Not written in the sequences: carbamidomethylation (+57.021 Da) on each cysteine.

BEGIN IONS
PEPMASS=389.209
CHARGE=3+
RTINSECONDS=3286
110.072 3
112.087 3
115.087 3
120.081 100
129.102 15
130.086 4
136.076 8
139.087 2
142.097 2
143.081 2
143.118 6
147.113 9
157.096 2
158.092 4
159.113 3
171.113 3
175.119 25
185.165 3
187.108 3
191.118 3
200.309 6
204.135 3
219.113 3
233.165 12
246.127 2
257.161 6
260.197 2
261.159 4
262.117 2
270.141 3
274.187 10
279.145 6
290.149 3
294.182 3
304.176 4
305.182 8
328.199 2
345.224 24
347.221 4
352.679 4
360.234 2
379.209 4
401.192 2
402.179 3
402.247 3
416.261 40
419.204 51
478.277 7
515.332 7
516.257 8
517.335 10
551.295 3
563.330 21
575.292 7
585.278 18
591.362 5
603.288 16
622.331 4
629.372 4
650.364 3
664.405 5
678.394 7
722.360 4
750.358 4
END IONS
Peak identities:
mz,ion
175.119,y1 +R
274.187,y2 +V
345.224,y3 +A
416.261,y4 +A
563.330,y5 +F
650.364,y6 +S
304.176,b2 +RF
419.204,b3 +D
516.257,b4 +P
603.288,b5 +S
750.358,b6 +F
158.092,y1-NH3
257.161,y2-NH3
328.199,y3-NH3
401.192,b3-H2O
402.179,b3-NH3
585.278,b5-H2O
575.292,a5
722.360,a6
115.087,int. AA-CO
143.081,int. AA
143.118,int. AV-CO
171.113,int. AV
191.118,int. FA-CO
219.113,int. FA
290.149,int. FAA
112.087,R-NH3 immonium
120.081,F immonium
Candidates, best first:
  RFDPSFAAVR (high, 99%)
Mods: none
Explained intensity: 68%
Cleavages seen: 8 of 9
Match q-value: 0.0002
Organism: Tenebrio molitor
Residues the ladder does not order: R1-F2

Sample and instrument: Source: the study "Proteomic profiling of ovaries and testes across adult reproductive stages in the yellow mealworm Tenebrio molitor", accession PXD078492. The sample under study is from Tenebrio molitor. Proteins were proteolysed with trypsin. The fragmentation method was HCD, and the measurements were made on Q Exactive HF.